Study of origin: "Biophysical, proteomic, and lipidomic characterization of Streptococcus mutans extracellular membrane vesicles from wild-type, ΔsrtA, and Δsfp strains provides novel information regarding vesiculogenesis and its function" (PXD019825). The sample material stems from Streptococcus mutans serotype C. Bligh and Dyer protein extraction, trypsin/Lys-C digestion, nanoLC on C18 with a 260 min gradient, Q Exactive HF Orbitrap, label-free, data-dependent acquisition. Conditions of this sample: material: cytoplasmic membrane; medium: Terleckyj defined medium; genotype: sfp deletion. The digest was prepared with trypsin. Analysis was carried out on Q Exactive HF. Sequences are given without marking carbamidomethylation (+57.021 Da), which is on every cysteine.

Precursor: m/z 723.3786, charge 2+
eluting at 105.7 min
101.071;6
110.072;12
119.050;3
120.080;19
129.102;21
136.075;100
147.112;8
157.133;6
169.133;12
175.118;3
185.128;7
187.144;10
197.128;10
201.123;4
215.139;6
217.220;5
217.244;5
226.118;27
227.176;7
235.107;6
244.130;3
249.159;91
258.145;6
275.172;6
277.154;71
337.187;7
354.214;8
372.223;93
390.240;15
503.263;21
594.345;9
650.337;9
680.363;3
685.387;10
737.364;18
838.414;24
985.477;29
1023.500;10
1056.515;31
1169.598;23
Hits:
  YLLAFTSFMPQK - almost certain
Mods: none
Elemental formula: C70H104N14O17S
Monoisotopic mass: 1444.7425 Da
Bonds covered: 10 of 11
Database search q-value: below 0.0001
Protein match: Peptide ABC transporter substrate-binding protein (IGS65_006550, A0AAX1K1D8)
Residues: 183-194
Precursor neutral mass: 1444.743 Da
Marked peaks:
101.07 imm. Q
120.08 imm. F
129.10 y1-H2O
136.08 imm. Y
147.11 y1
157.13 LA-CO internal
185.13 LA internal
226.12 PQ internal
227.18 LL internal
235.11 SF internal
249.16 a2
258.15 y2-NH3
275.17 y2
277.15 b2
354.21 y3-H2O
372.22 y3
390.24 b3
503.26 y4
650.34 y5
737.36 y6
838.41 y7
985.48 y8
1056.52 y9
1169.60 y10